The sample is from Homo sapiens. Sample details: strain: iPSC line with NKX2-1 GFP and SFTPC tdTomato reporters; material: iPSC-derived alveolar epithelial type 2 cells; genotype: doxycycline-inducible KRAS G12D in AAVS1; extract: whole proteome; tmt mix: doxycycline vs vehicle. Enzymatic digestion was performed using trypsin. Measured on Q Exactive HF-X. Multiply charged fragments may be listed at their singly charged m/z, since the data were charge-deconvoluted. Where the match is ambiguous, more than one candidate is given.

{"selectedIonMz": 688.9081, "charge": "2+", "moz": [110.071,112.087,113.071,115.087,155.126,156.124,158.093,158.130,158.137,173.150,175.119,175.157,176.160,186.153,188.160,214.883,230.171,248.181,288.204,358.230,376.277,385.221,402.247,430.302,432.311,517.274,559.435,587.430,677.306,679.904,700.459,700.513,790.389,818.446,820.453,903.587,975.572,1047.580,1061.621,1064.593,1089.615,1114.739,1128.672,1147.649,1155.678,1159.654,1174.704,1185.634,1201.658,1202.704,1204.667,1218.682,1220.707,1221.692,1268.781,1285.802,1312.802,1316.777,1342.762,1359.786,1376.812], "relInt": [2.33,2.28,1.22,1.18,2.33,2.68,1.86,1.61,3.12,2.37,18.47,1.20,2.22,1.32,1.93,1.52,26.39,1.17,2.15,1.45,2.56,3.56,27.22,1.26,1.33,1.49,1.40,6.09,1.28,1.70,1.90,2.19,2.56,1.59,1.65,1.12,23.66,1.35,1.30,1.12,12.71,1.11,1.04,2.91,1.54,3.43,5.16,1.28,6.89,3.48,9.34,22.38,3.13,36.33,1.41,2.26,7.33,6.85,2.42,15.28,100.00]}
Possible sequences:
#1 (+229.16)-K(+229.16)LC(+57.02)DNLR (99%)
Mods: a TMT 6/10/11-plex tag on the N-terminus, a TMT 6/10/11-plex tag on K1 and carbamidomethylation on C3
Molecular formula: C53[13C]8H107N15[15N]2O16S
Monoisotopic mass: 1375.8011 Da
Explained intensity: 60%
Backbone bonds with an ion: 6 of 6
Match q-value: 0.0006
Species: Homo sapiens
Annotated peaks:
| m/z | ion |
|---|---|
| 112.087 | R-NH3 immonium |
| 158.093 | y1-NH3 |
| 175.119 | y1 |
| 230.171 | whole tag |
| 288.204 | y2 |
| 385.221 | y3-NH3 |
| 402.247 | y3 |
| 517.274 | y4 |
| 559.435 | a1 |
| 587.430 | b1 |
| 677.306 | y5 |
| 679.904 | precursor-H2O(2+) |
| 700.513 | b2 |
| 790.389 | y6 |
| 975.572 | b4 |
| 1061.621 | a5 |
| 1089.615 | b5 |
| 1174.704 | a6 |
| 1202.704 | b6 |
| 1376.812 | precursor |